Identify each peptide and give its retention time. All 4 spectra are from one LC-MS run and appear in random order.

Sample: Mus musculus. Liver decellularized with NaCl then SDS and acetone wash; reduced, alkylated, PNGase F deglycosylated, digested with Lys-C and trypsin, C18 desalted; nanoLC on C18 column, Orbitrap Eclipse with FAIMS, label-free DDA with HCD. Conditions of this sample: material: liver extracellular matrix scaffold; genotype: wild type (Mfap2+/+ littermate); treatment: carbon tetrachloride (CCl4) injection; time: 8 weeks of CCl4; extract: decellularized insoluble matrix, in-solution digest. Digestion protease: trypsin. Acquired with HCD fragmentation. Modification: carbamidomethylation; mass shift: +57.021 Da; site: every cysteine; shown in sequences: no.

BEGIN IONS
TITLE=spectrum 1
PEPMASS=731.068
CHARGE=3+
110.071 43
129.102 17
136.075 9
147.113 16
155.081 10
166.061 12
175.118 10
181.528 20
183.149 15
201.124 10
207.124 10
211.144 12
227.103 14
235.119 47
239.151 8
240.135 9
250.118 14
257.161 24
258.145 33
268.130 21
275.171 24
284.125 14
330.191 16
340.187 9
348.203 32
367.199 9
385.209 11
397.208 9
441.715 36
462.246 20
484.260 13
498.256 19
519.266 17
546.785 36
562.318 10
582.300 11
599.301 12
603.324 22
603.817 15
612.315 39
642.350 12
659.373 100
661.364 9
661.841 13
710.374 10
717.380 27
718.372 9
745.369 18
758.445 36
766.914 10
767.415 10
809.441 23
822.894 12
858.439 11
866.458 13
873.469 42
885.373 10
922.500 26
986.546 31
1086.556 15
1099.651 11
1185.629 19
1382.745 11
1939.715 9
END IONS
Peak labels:
110.071 immonium H
129.102 y1-H2O
147.113 y1
155.081 internal GP
183.149 a2
201.124 internal TV
207.124 internal PH-CO
211.144 b2
227.103 internal PE
235.119 internal PH
257.161 y2-H2O
258.145 y2-NH3
275.171 y2
284.125 internal GPE
330.191 y6++
340.187 internal PEI
348.203 b3
385.209 internal VPST
397.208 internal GPEI
462.246 internal HPNL
519.266 internal PNLHG
546.785 b10++
562.318 y5
603.324 b11++
642.350 y6-NH3
659.373 y6
717.380 b13++
758.445 y7
766.914 b14++
767.415 b14++ isotope
809.441 b7
866.458 b8
873.469 y8
922.500 y17++
986.546 y9
1382.745 y13
Best candidate: LPHPNLHGPEILDVPSTVQK
Match confidence: 99%
Retention time: 53.4 min

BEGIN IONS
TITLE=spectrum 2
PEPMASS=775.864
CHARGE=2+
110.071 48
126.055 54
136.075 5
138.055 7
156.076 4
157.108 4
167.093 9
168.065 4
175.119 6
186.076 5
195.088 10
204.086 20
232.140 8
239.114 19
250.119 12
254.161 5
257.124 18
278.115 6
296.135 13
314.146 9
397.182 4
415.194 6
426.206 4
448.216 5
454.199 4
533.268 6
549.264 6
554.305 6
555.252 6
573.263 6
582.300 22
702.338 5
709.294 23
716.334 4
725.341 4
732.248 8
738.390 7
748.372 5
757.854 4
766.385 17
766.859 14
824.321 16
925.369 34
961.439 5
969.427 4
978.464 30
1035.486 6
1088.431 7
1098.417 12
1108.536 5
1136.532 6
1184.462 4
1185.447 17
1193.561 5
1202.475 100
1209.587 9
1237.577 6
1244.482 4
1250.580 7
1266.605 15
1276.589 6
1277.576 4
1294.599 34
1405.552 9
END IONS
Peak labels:
110.071 immonium H
239.114 y2-H2O
254.161 b2
257.124 y2
296.135 y3-H2O
314.146 y3
397.182 y4-H2O
415.194 y4
554.305 a6
555.252 y6-H2O
573.263 y6
582.300 b6
716.334 b15++
738.390 a8
748.372 b8-H2O
766.385 b8
766.859 precursor-H2O++
961.439 b10-NH3
969.427 y10
978.464 b10
1035.486 b11
1108.536 a12
1136.532 b12
1209.587 a13
1237.577 b13
1266.605 a14
1276.589 b14-H2O
1277.576 b14-NH3
1294.599 b14
Best candidate: RPGAAEPSPDGTTGHT
Match confidence: 99%
Retention time: 17.2 min

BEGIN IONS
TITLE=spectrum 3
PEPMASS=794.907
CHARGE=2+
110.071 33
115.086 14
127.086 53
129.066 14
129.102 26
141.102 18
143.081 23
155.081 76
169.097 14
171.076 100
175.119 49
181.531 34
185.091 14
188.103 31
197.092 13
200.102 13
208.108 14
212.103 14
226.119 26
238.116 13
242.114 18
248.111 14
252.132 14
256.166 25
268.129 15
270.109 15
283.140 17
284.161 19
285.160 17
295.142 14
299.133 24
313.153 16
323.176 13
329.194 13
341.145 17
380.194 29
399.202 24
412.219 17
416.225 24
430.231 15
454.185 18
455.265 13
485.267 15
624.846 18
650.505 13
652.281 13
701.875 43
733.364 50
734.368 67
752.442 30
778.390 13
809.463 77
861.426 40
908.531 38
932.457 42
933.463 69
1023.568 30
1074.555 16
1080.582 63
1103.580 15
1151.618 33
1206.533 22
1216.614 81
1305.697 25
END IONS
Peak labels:
175.119 y1
226.119 internal GPA
252.132 internal PGP
283.140 internal GPAG
313.153 a4
329.194 y3
341.145 b4
380.194 internal PGPAG
624.846 y14++
701.875 y16++
752.442 y8
809.463 y9
908.531 y10
1023.568 y11
1080.582 y12
1151.618 y13
1305.697 y15
Best candidate: GEPGPAGS(+27.99)VGPVGAVGPR
Match confidence: 90%
Retention time: 36.5 min

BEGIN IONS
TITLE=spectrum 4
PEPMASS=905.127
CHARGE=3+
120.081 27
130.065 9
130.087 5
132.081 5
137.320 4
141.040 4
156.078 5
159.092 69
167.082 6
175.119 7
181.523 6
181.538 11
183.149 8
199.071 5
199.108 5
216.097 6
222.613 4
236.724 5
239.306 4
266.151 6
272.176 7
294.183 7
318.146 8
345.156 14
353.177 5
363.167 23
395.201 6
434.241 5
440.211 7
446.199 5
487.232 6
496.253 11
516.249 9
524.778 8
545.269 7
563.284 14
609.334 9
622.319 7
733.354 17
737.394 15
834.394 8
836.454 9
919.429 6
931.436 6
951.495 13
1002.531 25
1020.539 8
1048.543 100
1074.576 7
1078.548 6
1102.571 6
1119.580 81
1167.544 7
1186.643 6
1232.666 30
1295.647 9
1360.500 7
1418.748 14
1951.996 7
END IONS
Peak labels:
120.081 immonium F
159.092 immonium W
175.119 y1
199.108 internal TP
216.097 internal SQ
345.156 b3-H2O
363.167 b3
395.201 y3
487.232 internal TAQW
496.253 y4
524.778 y9++
545.269 b5-H2O
563.284 b5
609.334 y5
737.394 y6
836.454 y7
951.495 y8
1048.543 y9
1119.580 y10
1232.666 y11
1418.748 y12
Best candidate: FSQVTPTSFTAQWIAPS(+27.99)VQLTGYR
Match confidence: 90%
Retention time: 78.3 min